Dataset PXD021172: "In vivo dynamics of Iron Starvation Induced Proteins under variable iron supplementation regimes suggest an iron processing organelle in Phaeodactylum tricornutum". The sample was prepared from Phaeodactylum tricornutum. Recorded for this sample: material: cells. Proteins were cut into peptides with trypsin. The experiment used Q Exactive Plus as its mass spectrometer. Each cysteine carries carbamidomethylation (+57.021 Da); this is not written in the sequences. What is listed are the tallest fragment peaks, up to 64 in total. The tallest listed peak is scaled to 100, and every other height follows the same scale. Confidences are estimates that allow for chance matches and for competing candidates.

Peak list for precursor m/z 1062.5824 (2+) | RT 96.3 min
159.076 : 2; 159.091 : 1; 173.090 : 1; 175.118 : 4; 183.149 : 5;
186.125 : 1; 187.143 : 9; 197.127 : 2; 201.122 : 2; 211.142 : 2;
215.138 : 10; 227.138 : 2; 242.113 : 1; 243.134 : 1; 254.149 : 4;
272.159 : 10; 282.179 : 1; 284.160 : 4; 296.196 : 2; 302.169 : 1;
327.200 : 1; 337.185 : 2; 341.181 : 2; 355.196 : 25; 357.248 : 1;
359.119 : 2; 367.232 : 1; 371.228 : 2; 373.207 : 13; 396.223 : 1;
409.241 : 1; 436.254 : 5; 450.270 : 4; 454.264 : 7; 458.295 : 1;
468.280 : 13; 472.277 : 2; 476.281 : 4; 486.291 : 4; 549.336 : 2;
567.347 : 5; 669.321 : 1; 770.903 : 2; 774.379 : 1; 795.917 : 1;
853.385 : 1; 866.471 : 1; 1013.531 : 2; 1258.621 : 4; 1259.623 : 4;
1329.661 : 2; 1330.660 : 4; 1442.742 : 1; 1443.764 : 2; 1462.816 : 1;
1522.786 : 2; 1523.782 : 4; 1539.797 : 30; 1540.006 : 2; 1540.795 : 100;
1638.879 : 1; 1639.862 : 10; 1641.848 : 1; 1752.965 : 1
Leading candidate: TISALVPLANMFQYVSTLR
Assignment confidence: very strong
Alternative assignments: none
PTMs: none | Formula: C97H158N24O27S | Mass error: +2.5 ppm | Intensity explained: 49% | Backbone bonds with an ion: 12 of 18 | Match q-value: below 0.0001 | Protein's organism: Phaeodactylum tricornutum | Neutral mass: 2123.150 Da | Order not shown by the fragments: T1-I2, N10-M11, Q13-V15, S16-L18
Peak annotations:
internal-SA	159.076
y1	175.118
internal-PL-CO	183.149
a2	187.143
b2-H2O	197.127
internal-IS	201.122
internal-PL	211.142
b2	215.138
internal-ISA-H2O	254.149
internal-ISA	272.159
internal-PLA	282.179
b3-H2O	284.160
b3	302.169
b4-H2O	355.196
internal-SALV	371.228
b4	373.207
internal-PLAN	396.223
a5	458.295
b5-H2O	468.280
y4	476.281
b5	486.291
b6-H2O	567.347
y7	866.471
y8	1013.531
y10	1258.621
y10 isotope	1259.623
y11	1329.661
y12	1442.742
y13	1539.797